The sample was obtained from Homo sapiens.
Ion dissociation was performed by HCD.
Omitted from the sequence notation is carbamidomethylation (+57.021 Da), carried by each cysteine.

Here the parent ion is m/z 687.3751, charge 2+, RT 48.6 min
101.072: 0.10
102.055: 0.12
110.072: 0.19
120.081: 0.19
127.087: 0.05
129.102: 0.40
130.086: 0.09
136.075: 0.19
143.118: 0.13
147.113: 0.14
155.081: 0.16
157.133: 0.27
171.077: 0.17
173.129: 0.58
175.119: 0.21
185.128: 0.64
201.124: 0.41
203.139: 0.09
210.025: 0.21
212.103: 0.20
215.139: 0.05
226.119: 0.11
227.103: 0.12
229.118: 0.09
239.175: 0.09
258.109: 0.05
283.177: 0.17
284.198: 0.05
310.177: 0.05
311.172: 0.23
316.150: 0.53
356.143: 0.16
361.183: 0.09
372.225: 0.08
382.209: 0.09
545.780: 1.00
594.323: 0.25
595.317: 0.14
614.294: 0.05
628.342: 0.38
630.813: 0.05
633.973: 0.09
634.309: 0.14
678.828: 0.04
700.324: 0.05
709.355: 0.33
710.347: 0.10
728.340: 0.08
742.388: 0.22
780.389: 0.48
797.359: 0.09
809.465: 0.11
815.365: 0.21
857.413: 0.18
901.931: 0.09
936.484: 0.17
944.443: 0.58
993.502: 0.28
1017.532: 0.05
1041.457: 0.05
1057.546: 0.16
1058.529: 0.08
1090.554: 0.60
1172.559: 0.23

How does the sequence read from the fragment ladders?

For the precursor at m/z 687.3751 in charge state 2+, the neutral mass is 1372.736 Da.

With water plus a proton (19.018) as the starting point, the y ladder from the C-terminus reads:
y1 147.113: +128.095 = K
y2 310.177: +163.064 = Y
y? 594.323: +284.146 = possibly F + H, or Q + R (order not shown)
y? 709.355: +115.032 = D
y? 780.389: +71.034 = A
y? 936.484: +156.095 = possibly R, or G + V (order not shown)
y? 993.502: +57.018 = G
y? 1090.554: +97.052 = P
Step from the last y ion to MH+: 283.19 = an unread stretch

b series read N-terminus first; origin at a proton (1.007):
b2 185.128: +184.121 = possibly A + L/I (order not shown)
b3 284.198: +99.070 = V

Putting the steps together: [184.121 Da]VPG[156.095 Da]AD[284.146 Da]YK. This is not a full sequence.

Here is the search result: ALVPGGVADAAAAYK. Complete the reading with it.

- AL: calculated 184.121, observed 184.121
- GV: calculated 156.090, observed 156.095
- AAAA: calculated 284.148, observed 284.146
Whole peptide: calculated 1372.735 Da, measured 1372.736.

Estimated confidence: very strong, 99%
Annotated peaks: 147.11 y1 +K, 310.18 y2 +Y, 594.32 y6, 709.36 y7 +D, 780.39 y8 +A, 936.48 y10 +GV, 993.50 y11 +G, 1090.55 y12 +P, 545.78 y12 2+, 595.32 y13 2+ +V, 185.13 b2 +AL, 284.20 b3 +V, 129.10 y1-H2O, 130.09 y1-NH3, 157.13 a2, 212.10 internal-PGG, 258.11 internal-ADA, 311.17 internal-VPGG, 382.21 internal-PGGVA, 136.08 imm(Y)